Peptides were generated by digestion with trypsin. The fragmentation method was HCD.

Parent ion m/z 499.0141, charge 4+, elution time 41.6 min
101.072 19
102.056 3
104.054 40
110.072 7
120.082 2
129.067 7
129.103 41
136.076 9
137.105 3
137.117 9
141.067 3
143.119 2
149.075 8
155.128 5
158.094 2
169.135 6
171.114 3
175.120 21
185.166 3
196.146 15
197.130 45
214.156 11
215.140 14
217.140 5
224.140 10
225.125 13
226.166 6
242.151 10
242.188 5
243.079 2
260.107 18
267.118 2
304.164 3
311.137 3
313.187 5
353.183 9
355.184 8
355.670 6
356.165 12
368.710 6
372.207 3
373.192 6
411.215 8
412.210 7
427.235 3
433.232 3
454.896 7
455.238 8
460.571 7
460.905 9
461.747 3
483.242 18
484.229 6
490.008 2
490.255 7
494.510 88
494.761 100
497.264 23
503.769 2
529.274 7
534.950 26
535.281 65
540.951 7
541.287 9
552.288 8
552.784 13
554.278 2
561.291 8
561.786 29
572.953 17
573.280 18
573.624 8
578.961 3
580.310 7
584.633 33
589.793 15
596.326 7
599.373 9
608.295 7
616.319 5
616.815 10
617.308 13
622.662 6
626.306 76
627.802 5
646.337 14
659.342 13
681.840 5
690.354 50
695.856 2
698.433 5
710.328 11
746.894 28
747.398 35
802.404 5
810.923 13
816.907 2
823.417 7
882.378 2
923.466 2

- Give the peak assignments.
  a1 = 101.072; E immonium = 102.056; M immonium = 104.054; Y immonium = 136.076; y1-NH3 = 158.094; y1 = 175.120; a2 = 214.156; b2-H2O = 224.140; b2-NH3 = 225.125; b2 = 242.151; int(LK) = 242.188; int(MQ) = 260.107; y2 = 304.164; b3-H2O = 355.184; b3-NH3 = 356.165; y5^2 = 368.710; b3 = 373.192; b7-H2O^2 = 427.235; y6^2 = 433.232; y10^3 = 460.571; y10^3 isotope = 460.905; b4-H2O = 483.242; b4-NH3 = 484.229; parent-H2O^4 = 494.510; parent-NH3^4 = 494.761; y7^2 = 497.264; y12^3 = 540.951; y12^3 isotope = 541.287; y8-H2O^2 = 552.784; y8^2 = 561.786; y4 = 580.310; y13^3 = 584.633; b5-H2O = 596.326; y9^2 = 626.306; y10-NH3^2 = 681.840; y10^2 = 690.354; y11^2 = 746.894; y11^2 isotope = 747.398; y12-NH3^2 = 802.404; y12^2 = 810.923

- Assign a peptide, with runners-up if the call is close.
  * QLMQLKEEQERYIER, 99%

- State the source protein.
  Differentially expressed in FDCP 6 homolog (DEF6, Q9H4E7), residues 472 to 486.

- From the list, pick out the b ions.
  b2 and b3.

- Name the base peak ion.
  The ion observed at m/z 494.761 is parent-NH3^4. It represents the whole peptide after loss of ammonia.